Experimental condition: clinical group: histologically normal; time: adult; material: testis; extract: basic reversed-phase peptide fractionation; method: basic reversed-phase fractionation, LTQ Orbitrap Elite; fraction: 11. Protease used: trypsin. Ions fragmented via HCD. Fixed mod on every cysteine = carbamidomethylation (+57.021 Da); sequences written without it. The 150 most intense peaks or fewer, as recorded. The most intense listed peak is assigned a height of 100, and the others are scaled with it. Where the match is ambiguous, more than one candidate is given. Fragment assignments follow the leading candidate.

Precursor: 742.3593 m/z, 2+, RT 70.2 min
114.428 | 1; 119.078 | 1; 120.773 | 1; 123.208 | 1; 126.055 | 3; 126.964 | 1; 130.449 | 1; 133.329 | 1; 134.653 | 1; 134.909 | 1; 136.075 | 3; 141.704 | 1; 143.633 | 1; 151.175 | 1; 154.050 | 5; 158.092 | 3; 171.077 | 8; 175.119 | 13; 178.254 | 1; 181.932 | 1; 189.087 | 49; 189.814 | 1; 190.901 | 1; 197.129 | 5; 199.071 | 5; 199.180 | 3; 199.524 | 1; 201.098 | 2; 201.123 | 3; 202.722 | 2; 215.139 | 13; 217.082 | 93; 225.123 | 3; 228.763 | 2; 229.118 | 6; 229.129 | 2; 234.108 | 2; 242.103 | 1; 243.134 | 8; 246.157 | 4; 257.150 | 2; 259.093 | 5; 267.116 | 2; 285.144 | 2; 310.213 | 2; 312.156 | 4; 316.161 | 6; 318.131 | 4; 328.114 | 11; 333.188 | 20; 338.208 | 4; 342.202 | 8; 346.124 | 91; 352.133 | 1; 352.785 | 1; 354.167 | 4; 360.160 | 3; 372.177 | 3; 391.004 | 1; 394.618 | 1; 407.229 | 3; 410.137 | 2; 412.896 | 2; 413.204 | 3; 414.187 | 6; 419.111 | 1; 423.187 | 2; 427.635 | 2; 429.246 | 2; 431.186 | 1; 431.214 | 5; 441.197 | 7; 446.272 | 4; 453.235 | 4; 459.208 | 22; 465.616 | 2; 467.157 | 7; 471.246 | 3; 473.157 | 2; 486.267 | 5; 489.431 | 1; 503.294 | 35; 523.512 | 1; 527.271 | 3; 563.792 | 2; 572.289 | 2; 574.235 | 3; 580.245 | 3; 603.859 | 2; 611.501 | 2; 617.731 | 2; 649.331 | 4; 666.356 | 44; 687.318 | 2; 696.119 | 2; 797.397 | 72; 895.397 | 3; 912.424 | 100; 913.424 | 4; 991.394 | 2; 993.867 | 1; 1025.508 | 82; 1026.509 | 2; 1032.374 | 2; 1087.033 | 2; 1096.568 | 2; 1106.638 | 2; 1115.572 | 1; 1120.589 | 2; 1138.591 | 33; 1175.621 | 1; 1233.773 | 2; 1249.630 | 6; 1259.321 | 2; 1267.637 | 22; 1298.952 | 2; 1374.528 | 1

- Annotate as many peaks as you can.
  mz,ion
175.119,y1
246.157,y2
333.188,y3
446.272,y4
503.294,y5
666.356,y6
797.397,y7
912.424,y8
1025.508,y9
1138.591,y10
1267.637,y11
217.082,b2
346.124,b3
459.208,b4
572.289,b5
687.318,b6
158.092,y1-NH3
229.129,y2-NH3
316.161,y3-NH3
429.246,y4-NH3
486.267,y5-NH3
649.331,y6-NH3
895.397,y8-NH3
1120.589,y10-H2O
1249.630,y11-H2O
199.071,b2-H2O
328.114,b3-H2O
441.197,b4-H2O
189.087,a2
318.131,a3
431.214,a4
201.123,internal IS
215.139,internal EL-CO
225.123,internal EL-H2O
229.118,internal LD
243.134,internal EL
259.093,internal EE
342.202,internal LLD
352.133,internal MYG
354.167,internal EEL-H2O
360.160,internal LDM
372.177,internal EEL
410.137,internal DMY
467.157,internal DMYG
471.246,internal ELLD
136.075,Y immonium
913.424,y8 13C
1026.509,y9 13C

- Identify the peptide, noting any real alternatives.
  SEELLDMYGISAR
Probability correct: 99%

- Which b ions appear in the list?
  b2, b3, b4, b5 and b6.

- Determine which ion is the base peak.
  The peak at m/z 912.424 is the ion y8, which here means the last 8 residues (DMYGISAR), charge 1+.